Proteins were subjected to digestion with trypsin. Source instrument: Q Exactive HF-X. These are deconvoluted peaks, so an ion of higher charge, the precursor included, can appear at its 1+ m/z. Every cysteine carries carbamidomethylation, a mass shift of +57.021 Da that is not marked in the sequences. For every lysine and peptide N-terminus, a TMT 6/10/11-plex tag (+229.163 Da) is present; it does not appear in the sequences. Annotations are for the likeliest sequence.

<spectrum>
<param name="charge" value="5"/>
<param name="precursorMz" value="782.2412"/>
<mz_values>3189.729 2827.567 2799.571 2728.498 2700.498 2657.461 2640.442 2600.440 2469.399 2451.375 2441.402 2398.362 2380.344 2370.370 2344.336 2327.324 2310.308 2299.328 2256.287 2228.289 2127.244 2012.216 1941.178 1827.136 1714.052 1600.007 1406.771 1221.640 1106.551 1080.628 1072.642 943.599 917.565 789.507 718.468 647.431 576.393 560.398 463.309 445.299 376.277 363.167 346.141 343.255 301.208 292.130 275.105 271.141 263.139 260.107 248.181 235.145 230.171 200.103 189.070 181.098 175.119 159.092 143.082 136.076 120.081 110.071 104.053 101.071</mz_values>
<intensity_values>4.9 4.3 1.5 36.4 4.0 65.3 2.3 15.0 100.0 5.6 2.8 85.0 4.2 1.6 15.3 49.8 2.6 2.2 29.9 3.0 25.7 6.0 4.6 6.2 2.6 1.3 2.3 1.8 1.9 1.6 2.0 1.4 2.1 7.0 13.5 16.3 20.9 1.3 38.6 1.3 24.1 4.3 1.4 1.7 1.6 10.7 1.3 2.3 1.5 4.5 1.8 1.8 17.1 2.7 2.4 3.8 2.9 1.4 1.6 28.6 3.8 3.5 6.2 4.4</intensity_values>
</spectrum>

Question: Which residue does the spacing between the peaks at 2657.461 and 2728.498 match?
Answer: The step is 71.037; alanine (A) has residue mass 71.037 and matches it.

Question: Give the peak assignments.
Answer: 376.28 y1, 463.31 y2, 576.39 y3, 647.43 y4, 718.47 y5, 789.51 y6, 917.57 y7, 1080.63 y8, 301.21 b1, 943.60 b5, 1072.64 b6, 1600.01 b9, 1714.05 b10, 1827.14 b11, 1941.18 b12, 2012.22 b13, 2127.24 b14, 2256.29 b15, 2327.32 b16, 2398.36 b17, 2469.40 b18, 2600.44 b19, 2657.46 b20, 2728.50 b21, 2827.57 b22, 3189.73 b25, 445.30 y2-H2O, 2310.31 b16-NH3, 2380.34 b17-H2O, 2451.38 b18-H2O, 2640.44 b20-NH3, 2228.29 a15, 2299.33 a16, 2370.37 a17, 2441.40 a18, 2700.50 a21, 2799.57 a22, 143.08 internal AA, 189.07 internal MG, 200.10 internal QA, 235.15 internal VY-CO, 260.11 internal AMG, 263.14 internal VY, 271.14 internal QAA, 292.13 internal YQ, 363.17 internal YQA, 101.07 imm. Q, 104.05 imm. M, 136.08 imm. Y, 230.17 tag ion

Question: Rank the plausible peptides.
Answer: {"AVGKEELGKNINADEAAAMGAVYQAAALSK": "99%"}

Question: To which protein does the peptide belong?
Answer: Hypoxia up-regulated protein 1 (HYOU1, Q9Y4L1), residues 399 to 428.

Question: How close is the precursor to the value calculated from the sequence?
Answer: The calculated value is m/z 782.2412, and the resulting error is 0.0 ppm.